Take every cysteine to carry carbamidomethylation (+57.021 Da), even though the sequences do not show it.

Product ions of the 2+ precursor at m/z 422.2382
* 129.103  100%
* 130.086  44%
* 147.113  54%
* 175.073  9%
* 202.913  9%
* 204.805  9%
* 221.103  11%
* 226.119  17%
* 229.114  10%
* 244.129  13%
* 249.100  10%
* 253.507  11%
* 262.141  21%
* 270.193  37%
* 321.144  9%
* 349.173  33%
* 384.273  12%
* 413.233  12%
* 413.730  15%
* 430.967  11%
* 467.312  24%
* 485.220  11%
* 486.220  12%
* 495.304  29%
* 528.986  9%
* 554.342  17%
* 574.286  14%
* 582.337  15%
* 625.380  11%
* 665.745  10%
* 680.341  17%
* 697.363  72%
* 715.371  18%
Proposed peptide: RLPQSDK
Match probability: 0.98
Next best: none found
Molecular formula: C35H62N12O12; Error: +1.0 ppm; Explained intensity: 76%; Bonds covered: 4 of 6; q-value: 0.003
Annotation: 129.103 [y1-H2O], 130.086 [y1-NH3], 147.113 [y1], 226.119 [PQ internal], 244.129 [y2-H2O], 262.141 [y2], 270.193 [b2], 349.173 [y3], 413.233 [p-H2O²⁺], 413.730 [p-NH3²⁺], 467.312 [a4], 495.304 [b4], 554.342 [a5], 574.286 [y5], 582.337 [b5], 680.341 [b6-NH3], 697.363 [b6]

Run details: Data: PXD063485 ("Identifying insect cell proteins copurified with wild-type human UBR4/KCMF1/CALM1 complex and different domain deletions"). The biological source of the sample is Trichoplusia ni. Sample details: strain: High Five cells; material: purified recombinant human UBR4/KCMF1/CALM1 complex with copurified insect proteins; extract: HisTrap affinity and size-exclusion purification. Proteins were cut into peptides with Asp-N. Mass spectrometer Orbitrap Exploris 480, fragmentation HCD.